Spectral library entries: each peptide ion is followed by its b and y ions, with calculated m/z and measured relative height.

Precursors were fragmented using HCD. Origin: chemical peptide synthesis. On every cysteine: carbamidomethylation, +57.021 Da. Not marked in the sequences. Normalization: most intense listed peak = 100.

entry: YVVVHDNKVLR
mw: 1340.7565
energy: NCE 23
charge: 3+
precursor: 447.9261
productMz: [263.139,315.208,362.207,387.271,441.251,490.785,540.320,589.854,713.362,744.436,881.495]
abundance: [14,6,1,2,14,14,100,19,3,2,2]
ann: ["b2","y5^2","b3","y3","y7^2","y8^2","y9^2","y10^2","b6","y6","y7"]

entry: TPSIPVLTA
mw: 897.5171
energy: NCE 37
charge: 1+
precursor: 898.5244
productMz: [191.103,199.108,286.140,304.187,399.224,496.277,500.308,595.345]
abundance: [24,100,95,22,20,5,29,5]
ann: ["y2","b2","b3","y3","b4","b5","y5","b6"]

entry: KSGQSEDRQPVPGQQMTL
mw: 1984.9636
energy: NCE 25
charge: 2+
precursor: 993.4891
productMz: [774.381,811.898,877.418,927.942,1212.597]
abundance: [100,20,30,30,60]
ann: ["y7","b15^2","b16^2","b17^2","b11"]

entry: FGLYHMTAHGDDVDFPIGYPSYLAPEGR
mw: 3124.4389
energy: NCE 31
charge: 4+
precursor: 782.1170
productMz: [175.119,181.095,205.097,229.622,232.140,318.181,458.236,495.256,520.558,529.273,576.788,618.303,642.357,673.285,722.819,749.344,780.333,805.420,841.415,850.392,853.867,892.452,902.393,921.429,958.935,987.446,989.505,1058.488,1068.978,1152.568,1209.590,1444.631,1559.658,1681.822,1706.727]
abundance: [3,6,2,8,14,4,49,26,3,49,3,5,34,13,8,4,100,22,20,2,82,29,17,6,8,23,76,5,6,4,12,2,5,3,9]
ann: ["y1","y3^2","b2","y4^2","y2","b3","y4","y9^2","b14^3","y5","y10^2","b5","y6","b12^2","b13^2","b6","b14^2","y7","y15^2","b7","b15^2","y8","b16^2","b8","b17^2","b18^2","y9","b9","b19^2","y10","y11","b13","b14","y15","b15"]

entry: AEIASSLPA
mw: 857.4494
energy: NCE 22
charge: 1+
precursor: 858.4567
productMz: [187.108,300.192,314.171,385.208,472.240,474.256,545.293,559.272,672.356,769.409]
abundance: [9,5,6,9,8,3,3,34,100,1]
ann: ["y2","y3","b3","b4","b5","y5","y6","b6","b7","b8"]

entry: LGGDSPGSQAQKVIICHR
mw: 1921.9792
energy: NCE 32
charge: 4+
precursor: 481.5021
productMz: [171.113,175.119,228.134,293.150,312.178,343.161,349.692,399.226,430.193,463.274,466.254,472.209,498.605,527.303,527.616,562.821,584.267,585.293,613.312,626.851,670.367,698.377,698.878,747.404,790.920,797.445,848.433,925.540,998.454,1053.599,1124.636]
abundance: [17,15,3,3,7,5,4,5,7,5,2,29,54,3,14,16,4,44,3,9,19,41,47,100,16,21,4,10,2,5,3]
ann: ["b2","y1","b3","y4^2","y2","b4","y5^2","y6^2","b5","y7^2","y12^3","y3","y13^3","y8^2","y14^3","y9^2","b7","y4","b13^2","y10^2","y11^2","y5","y12^2","y13^2","y14^2","y6","y15^2","y7","b11","y8","y9"]

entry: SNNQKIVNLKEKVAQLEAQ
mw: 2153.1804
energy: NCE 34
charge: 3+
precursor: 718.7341
productMz: [147.076,202.082,218.114,316.125,347.156,444.184,460.240,572.279,634.852,685.363,698.899,735.420,748.433,783.952,784.431,847.981,898.474,904.523,969.044,1004.563,1011.558,1015.542,1268.696]
abundance: [100,25,54,13,3,18,1,7,3,24,5,1,5,6,17,8,7,3,3,3,8,2,2]
ann: ["y1","b2","y2","b3","y3","b4","y4","b5","b11^2","b6","b12^2","y13^2","b13^2","b14^2","b7","b15^2","b8","b16^2","b17^2","b18^2","b9","y9","b11"]

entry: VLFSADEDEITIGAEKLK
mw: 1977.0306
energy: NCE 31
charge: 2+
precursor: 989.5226
productMz: [147.113,213.160,260.197,360.228,388.292,447.260,517.334,588.372,633.324,645.393,758.477,762.367,766.396,809.912,859.525,883.446,939.988,972.609,1006.436,1101.651,1216.678,1345.721,1460.748,1531.785,1618.817,1765.885]
abundance: [18,96,11,13,21,7,19,8,6,100,31,6,9,24,81,44,12,39,10,36,43,40,59,39,52,27]
ann: ["y1","b2","y2","b3","y3","b4","y4","y5","b6","y6","y7","b7","y14^2","y15^2","y8","y16^2","y17^2","y9","b9","y10","y11","y12","y13","y14","y15","y16"]

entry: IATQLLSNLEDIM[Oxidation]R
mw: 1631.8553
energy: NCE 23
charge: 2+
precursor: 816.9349
productMz: [175.119,185.128,286.176,322.154,414.235,435.238,527.319,550.265,610.321,640.403,674.350,679.308,724.874,727.435,760.393,792.392,841.478,906.435,954.562,993.467,1083.604,1106.551,1198.631,1219.635,1311.715,1347.694,1448.741,1458.751]
abundance: [15,15,10,28,51,19,84,43,3,48,18,43,46,9,6,25,7,37,10,100,7,70,4,27,3,4,3,1]
ann: ["y1","b2","b3","y2","b4","y3","b5","y4","y10^2","b6","y11^2","y5","y12^2","b7","y13^2","y6","b8","y7","b9","y8","b10","y9","b11","y10","b12","y11","y12","b13"]

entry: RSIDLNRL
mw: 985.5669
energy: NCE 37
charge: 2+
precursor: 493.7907
productMz: [132.102,236.629,244.140,288.203,357.224,402.246,428.243,472.251,515.330,585.336,630.357,699.378,743.441,830.473,855.480]
abundance: [18,2,5,5,10,41,43,100,49,24,23,25,11,30,2]
ann: ["y1","b4^2","b2","y2","b3","y3","b7^2","b4","y4","b5","y5","b6","y6","y7","b7"]

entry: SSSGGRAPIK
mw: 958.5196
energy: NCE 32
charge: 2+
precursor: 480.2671
productMz: [147.113,175.071,260.197,302.146,349.719,350.672,357.250,393.235,428.287,436.751,532.247,584.388,603.284,641.409,698.431,700.337,785.463,813.421,872.495]
abundance: [64,36,7,5,6,11,7,43,3,36,7,1,21,7,38,3,100,46,8]
ann: ["y1","b2","y2","b7^2","y7^2","b8^2","y3","y8^2","y4","y9^2","b6","y5","b7","y6","y7","b8","y8","b9","y9"]